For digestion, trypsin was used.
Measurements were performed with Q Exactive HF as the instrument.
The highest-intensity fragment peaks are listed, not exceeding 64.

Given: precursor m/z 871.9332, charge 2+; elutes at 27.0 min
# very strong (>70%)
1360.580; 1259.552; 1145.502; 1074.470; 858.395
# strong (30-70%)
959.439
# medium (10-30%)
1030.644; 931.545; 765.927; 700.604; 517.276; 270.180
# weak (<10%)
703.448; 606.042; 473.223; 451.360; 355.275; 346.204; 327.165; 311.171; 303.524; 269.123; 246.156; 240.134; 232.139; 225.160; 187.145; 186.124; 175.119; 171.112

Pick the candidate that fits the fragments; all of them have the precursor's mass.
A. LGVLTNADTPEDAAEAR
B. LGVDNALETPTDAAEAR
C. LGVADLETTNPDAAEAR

Candidate A. The b and y ion matches total 11 for A, 5 for B and 5 for C.

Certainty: 0.99
Identified fragments:
b2 171.112
y1 175.119
y2 246.156
b3 270.180
y5 517.276
y8 858.395
y9 959.439
y10 1074.470
y11 1145.502
y12 1259.552
y13 1360.580